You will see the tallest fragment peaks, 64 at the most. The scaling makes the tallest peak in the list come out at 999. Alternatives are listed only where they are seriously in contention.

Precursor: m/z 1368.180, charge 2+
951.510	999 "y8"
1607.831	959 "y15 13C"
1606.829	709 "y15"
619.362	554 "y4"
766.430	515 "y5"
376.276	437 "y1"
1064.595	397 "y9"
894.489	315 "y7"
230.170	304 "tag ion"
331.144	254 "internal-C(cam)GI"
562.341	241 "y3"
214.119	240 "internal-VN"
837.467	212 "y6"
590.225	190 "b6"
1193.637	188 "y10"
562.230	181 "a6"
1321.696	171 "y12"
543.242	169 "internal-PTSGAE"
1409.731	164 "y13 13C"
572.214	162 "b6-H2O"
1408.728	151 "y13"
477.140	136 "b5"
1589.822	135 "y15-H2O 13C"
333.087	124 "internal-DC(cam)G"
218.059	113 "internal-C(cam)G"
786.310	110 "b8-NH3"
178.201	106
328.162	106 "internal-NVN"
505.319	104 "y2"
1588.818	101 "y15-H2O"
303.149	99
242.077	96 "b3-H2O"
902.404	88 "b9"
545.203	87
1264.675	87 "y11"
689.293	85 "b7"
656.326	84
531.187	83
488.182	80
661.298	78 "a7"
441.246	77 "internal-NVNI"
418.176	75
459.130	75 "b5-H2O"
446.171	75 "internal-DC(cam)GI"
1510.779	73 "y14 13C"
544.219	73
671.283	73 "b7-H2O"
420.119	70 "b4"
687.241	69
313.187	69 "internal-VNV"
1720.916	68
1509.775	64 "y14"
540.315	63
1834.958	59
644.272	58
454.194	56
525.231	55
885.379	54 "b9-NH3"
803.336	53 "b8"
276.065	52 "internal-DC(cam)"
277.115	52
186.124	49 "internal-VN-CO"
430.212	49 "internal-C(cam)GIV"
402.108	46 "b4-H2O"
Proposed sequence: GSDC(cam)GIVNVNIPTSGAEIGGAFGGEK(tmt) (near certain, 99%)
Share of listed intensity explained: 89%; Bonds covered: 21 of 25; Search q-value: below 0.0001; Taxon: Mus musculus; Precursor neutral mass: 2734.345 Da; Residues the ladder does not order: G1-C4, N10-I11

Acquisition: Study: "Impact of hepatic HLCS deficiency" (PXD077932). Taxonomy: Mus musculus. The sample: run type: fraction series; material: liver; genotype: Hlcs floxed; time: 24 h fasted; tmt mix: eGFP-injected control and iCre-injected Hlcs liver knockout; fraction: 16. Digestion of the proteins employed trypsin. Precursors were fragmented using HCD; instrument: Orbitrap Fusion Lumos.